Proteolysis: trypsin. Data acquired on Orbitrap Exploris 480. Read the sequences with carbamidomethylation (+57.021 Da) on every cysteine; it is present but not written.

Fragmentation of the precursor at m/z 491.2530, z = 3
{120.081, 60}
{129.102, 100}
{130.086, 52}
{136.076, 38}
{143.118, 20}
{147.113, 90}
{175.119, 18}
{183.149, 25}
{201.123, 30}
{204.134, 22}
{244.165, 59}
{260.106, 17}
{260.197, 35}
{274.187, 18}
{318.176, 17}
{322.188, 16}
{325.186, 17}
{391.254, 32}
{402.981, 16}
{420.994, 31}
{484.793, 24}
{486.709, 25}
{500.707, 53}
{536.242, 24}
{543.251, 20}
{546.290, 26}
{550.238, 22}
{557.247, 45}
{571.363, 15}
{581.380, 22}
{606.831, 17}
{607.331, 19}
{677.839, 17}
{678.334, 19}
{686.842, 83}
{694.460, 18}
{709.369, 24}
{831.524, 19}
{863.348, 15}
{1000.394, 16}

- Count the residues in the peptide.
  Residue count: 12.

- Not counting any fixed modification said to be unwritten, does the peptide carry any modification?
  No modification to report.

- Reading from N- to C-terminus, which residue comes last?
  K, that is, lysine.

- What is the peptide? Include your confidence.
  VCEDHHIAHLIK
ID confidence: 99%
Runners-up: -

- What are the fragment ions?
  147.11 [y1], 260.20 [y2], 581.38 [y5], 694.46 [y6], 831.52 [y7], 484.79 [y8²⁺], 606.83 [y10²⁺], 686.84 [y11²⁺], 260.11 [b2], 550.24 [b9²⁺], 129.10 [y1-H2O], 130.09 [y1-NH3], 677.84 [y11-H2O²⁺], 678.33 [y11-NH3²⁺], 322.19 [int(HIA)], 607.33 [y10²⁺ iso1]

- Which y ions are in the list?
  y1, y2, y5, y6, y7, y8, y10 and y11.